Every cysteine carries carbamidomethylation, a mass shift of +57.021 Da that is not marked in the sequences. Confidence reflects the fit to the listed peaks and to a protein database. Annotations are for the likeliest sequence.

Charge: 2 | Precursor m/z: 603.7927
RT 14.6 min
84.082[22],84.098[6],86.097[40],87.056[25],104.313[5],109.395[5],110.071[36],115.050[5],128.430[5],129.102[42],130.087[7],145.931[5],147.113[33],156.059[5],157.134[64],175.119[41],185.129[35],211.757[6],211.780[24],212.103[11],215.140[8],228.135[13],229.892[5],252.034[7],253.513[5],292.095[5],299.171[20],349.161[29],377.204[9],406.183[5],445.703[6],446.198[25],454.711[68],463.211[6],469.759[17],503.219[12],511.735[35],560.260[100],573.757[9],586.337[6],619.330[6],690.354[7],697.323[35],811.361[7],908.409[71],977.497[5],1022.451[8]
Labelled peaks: 86.097: immonium L/I, 87.056: immonium N, 110.071: immonium H, 157.134: a2, 175.119: y1, 185.129: b2, 212.103: internal NP, 228.135: internal LN, 299.171: b3, 349.161: y5 2+, 406.183: y6 2+, 446.198: y7-NH3 2+, 454.711: y7 2+, 463.211: y3, 503.219: y8-NH3 2+, 511.735: y8 2+, 560.260: y4, 697.323: y5, 811.361: y6, 908.409: y7, 1022.451: y8
Peptide: ALNPNHPCQR
ID confidence: confident
Chemical formula: C49H79N19O15S
Error: -1.3 ppm
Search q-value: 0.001

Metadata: Proteolysis: trypsin. Note that the instrument was Q Exactive HF.